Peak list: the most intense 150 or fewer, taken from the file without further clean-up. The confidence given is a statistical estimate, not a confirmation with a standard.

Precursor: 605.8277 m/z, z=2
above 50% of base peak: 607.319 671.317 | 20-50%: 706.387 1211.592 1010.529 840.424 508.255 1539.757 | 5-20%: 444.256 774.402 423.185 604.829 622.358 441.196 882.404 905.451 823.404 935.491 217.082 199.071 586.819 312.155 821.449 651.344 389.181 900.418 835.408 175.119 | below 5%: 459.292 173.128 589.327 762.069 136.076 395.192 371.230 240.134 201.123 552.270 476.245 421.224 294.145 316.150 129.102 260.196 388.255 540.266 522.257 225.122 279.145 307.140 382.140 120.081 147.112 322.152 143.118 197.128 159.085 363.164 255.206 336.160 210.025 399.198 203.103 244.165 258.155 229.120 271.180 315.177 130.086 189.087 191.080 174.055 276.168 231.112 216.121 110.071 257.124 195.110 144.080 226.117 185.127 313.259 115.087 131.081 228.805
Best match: VTGLW(diox)YAQLK
Posterior probability: 90%
Mods: dioxidation on W5
Chemical formula: C57H87N13O16
Calculated mass: 1209.6394 Da
Precursor error: +1.2 ppm
Backbone bonds with an ion: 7 of 9
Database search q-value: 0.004
Stretches of unproven order: V1-T2, G3-L4
Interpreted peaks: 129.102 -> y1-H2O, 130.086 -> y1-NH3, 136.076 -> imm. Y, 147.112 -> y1, 173.128 -> a2, 201.123 -> b2, 240.134 -> b3-H2O, 260.196 -> y2, 363.164 -> int. YAQ, 371.230 -> b4, 388.255 -> y3, 389.181 -> int. GLW(diox), 459.292 -> y4, 622.358 -> y5, 823.404 -> b7, 840.424 -> y6, 1010.529 -> y8

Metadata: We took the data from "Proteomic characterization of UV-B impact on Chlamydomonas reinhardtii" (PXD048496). Taxonomy: Chlamydomonas reinhardtii. Proteins were digested with trypsin. The instrument was Q Exactive HF.